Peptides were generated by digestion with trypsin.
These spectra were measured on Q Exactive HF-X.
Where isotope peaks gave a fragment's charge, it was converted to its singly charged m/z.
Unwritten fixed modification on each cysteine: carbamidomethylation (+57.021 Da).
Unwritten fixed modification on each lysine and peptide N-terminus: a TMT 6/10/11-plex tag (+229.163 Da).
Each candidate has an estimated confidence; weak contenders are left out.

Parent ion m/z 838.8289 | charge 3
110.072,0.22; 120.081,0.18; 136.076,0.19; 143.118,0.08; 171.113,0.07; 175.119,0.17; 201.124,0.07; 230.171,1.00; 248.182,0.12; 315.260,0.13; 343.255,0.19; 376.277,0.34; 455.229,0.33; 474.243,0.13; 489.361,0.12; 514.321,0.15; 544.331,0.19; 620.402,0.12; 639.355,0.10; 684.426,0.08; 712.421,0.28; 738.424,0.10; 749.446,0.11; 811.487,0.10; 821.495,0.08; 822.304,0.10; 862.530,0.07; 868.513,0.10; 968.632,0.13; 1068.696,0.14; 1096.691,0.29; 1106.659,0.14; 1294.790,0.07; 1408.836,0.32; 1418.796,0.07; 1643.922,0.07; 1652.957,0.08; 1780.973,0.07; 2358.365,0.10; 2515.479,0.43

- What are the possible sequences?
  #1 LGNPKQPTNPFLEMIK | almost certain

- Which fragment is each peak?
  [(376.277, "y1 +K"), (489.361, "y2 +I"), (620.402, "y3 +M"), (749.446, "y4 +E"), (862.530, "y5 +L"), (1106.659, "y7 +PF"), (1418.796, "y10 +PTN"), (343.255, "b1 +L"), (514.321, "b3 +GN"), (968.632, "b5 +PK"), (1096.691, "b6 +Q"), (1294.790, "b8 +PT"), (1408.836, "b9 +N"), (1652.957, "b11 +PF"), (315.260, "a1"), (1068.696, "a6"), (684.426, "internal KQPT"), (120.081, "imm F"), (230.171, "tag ion")]